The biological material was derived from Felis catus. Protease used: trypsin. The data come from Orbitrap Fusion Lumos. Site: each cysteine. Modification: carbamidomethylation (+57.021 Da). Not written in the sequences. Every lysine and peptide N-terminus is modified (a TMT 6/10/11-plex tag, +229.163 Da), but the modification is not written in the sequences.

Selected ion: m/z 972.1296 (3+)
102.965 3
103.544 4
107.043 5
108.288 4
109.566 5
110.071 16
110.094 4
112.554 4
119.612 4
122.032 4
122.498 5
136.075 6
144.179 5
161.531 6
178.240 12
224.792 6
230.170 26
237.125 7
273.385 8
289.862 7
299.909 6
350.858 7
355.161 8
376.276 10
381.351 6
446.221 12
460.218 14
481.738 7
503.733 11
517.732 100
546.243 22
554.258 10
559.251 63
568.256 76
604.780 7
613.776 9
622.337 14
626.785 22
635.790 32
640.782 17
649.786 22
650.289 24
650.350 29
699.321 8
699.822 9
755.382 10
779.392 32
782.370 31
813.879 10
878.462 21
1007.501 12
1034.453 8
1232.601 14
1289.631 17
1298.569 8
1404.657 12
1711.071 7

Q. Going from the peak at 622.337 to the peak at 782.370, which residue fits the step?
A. The gap is 160.033, which matches cysteine (C) with carbamidomethylation, residue mass 160.031.

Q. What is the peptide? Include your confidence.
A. ATYGCHDTYVLDGPQEVECNK [very strong]

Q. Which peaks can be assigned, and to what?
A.
m/z 110.07: Imm-H
m/z 136.08: Imm-Y
m/z 230.17: whole tag
m/z 355.16: internal PQE
m/z 376.28: y(1)
m/z 460.22: b(6)^2+
m/z 517.73: b(7)^2+
m/z 559.25: b(8)-H2O^2+
m/z 568.26: b(8)^2+
m/z 622.34: b(4)
m/z 640.78: b(9)-H2O^2+
m/z 649.79: b(9)^2+
m/z 650.29: b(9)^2+ iso1
m/z 650.35: y(3)
m/z 699.32: b(10)^2+
m/z 699.82: b(10)^2+ iso1
m/z 779.39: y(4)
m/z 782.37: b(5)
m/z 878.46: y(5)
m/z 1007.50: y(6)
m/z 1034.45: b(7)
m/z 1232.60: y(8)
m/z 1289.63: y(9)
m/z 1298.57: b(9)
m/z 1404.66: y(10)